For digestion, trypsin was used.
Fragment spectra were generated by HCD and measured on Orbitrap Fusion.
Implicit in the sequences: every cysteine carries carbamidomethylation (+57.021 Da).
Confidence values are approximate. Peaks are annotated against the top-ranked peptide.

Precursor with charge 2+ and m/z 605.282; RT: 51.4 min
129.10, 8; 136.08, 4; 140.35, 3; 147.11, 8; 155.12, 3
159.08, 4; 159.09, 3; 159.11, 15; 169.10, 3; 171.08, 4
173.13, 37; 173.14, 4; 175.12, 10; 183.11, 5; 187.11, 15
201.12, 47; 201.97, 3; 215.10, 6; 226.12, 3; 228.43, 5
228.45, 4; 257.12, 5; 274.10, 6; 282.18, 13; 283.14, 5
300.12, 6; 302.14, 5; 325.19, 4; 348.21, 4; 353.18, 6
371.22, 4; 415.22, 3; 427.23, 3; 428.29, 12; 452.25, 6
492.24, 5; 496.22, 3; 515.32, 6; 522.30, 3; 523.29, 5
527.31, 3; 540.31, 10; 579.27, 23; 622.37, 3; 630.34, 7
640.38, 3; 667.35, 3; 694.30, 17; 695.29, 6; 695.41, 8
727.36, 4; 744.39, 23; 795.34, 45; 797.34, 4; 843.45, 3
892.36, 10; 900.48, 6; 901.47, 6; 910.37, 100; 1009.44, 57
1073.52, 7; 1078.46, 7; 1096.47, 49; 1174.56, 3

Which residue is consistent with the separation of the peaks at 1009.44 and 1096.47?
The peaks are 87.03 apart, matching serine (S) with residue mass 87.03.

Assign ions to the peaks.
{"175.12": "y1 +R", "492.24": "y3 +WM", "579.27": "y4 +S", "694.30": "y5 +D", "795.34": "y6 +T", "910.37": "y7 +D", "1009.44": "y8 +V", "1096.47": "y9 +S", "201.12": "b2 +LS", "415.22": "b4 +VD", "892.36": "y7-18", "496.22": "y8-18^2", "1078.46": "y9-18", "183.11": "b2-18", "282.18": "b3-18", "173.13": "a2", "159.11": "internal SV-28", "169.10": "internal SV-18", "187.11": "internal SV", "215.10": "internal VD", "302.14": "internal SVD", "159.09": "Imm-W"}

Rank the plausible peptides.
LSVDTDSWMR (secure)

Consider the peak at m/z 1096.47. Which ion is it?
That's y9 at m/z 1096.47, in other words the last 9 residues (SVDTDSWMR), charge 1+.

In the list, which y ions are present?
y1, y3, y4, y5, y6, y7, y8 and y9.

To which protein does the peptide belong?
Ig gamma-2C chain C region (P20762), residues 292 to 301 (shared; other genes: 1).